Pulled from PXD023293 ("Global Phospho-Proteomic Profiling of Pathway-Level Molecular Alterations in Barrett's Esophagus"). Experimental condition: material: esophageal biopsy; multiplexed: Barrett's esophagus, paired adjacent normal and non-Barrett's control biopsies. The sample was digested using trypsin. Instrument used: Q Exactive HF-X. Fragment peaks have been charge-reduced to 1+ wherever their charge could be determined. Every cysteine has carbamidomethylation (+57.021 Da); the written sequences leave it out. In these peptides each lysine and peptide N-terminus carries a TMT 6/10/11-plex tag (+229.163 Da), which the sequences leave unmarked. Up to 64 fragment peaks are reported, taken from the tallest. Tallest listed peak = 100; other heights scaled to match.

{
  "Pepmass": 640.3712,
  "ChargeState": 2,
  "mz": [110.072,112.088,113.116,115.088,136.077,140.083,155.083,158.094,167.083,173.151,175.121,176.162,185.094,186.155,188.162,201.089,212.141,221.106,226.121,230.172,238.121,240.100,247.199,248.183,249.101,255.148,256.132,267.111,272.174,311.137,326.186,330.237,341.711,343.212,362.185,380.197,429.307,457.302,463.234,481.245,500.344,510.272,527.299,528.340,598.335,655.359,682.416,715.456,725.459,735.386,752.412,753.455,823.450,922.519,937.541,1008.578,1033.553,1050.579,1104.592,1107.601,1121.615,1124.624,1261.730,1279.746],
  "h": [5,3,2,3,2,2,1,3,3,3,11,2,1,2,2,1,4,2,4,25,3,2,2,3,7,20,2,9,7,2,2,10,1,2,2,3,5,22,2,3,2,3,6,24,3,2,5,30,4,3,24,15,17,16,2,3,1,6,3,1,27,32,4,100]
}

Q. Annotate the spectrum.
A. imm R-NH3 112.088, y1-NH3+ 158.094, y1+ 175.121, internal-APG 226.121, cleaved tag 230.172, internal-APS-H2O 238.121, y2-NH3+ 255.148, internal-APS 256.132, y2+ 272.174, y3-NH3+ 326.186, a1+ 330.237, y3+ 343.212, a2+ 429.307, b2+ 457.302, internal-PGAPSA 481.245, a3+ 500.344, y5-NH3+ 510.272, y5+ 527.299, b3+ 528.340, y6+ 598.335, y7+ 655.359, b5+ 682.416, a6+ 725.459, y8-NH3+ 735.386, y8+ 752.412, b6+ 753.455, y9+ 823.450, y10+ 922.519, b8+ 937.541, b9+ 1008.578, precursor+ 1279.746

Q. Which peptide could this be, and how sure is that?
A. QVAPGAPSAPR
Match confidence: 99%
Alternatives: none close

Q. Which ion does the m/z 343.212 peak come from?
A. The signal at m/z 343.212 is annotated y3+: the last 3 residues (APR), charge 1+.

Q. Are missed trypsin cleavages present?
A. Zero missed sites.

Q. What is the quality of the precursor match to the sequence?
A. Error in ppm: +2.4 (calculated m/z 640.3696).